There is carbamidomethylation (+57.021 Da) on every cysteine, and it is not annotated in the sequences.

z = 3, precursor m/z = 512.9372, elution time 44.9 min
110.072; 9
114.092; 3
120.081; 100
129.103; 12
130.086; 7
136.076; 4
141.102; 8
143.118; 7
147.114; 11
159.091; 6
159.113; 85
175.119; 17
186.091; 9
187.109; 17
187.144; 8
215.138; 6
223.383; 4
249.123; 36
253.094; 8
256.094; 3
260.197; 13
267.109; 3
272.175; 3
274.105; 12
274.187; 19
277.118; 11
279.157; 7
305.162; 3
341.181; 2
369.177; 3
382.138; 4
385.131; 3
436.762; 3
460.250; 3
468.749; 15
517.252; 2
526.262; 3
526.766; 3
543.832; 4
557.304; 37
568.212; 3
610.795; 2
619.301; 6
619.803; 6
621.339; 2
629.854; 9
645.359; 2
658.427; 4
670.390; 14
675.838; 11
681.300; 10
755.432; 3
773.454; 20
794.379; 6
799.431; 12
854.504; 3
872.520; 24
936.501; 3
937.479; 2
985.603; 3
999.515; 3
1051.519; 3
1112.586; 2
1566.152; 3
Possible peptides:
1) SVLWDHELPGEVR	90%
Mass error: +10.7 ppm
Intensity explained: 44%
Bonds covered: 10 of 12
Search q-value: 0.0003
Source protein: COBW domain-containing protein (BJF96_g3465, A0A2J8ET73)
Residues: 307-319
Organism: Verticillium dahliae
Residues whose order the peaks leave open: S1-V2, G10-E11
Matched peaks:
- y1, 175.119
- y2, 274.187
- y4, 460.250
- y5, 557.304
- y5(2+), 279.157
- y6, 670.390
- y7, 799.431
- y8(2+), 468.749
- y9, 1051.519
- y9(2+), 526.262
- y10(2+), 619.301
- y11(2+), 675.838
- b2, 187.109
- y9-18(2+), 517.252
- a2, 159.113
- int DH, 253.094
- int HE, 267.109
- int DHE, 382.138
- int WDHE, 568.212
- imm H, 110.072
- imm W, 159.091
- y9(2+) M+1, 526.766
- y10(2+) M+1, 619.803

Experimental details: Material from Verticillium dahliae JR2 was analysed. Experimental condition: strain: JR2; material: mycelium; medium: simulated xylem medium (liquid); time: 2 days. Proteolysis: trypsin. The instrument in this experiment was Q Exactive HF; ions were fragmented by HCD.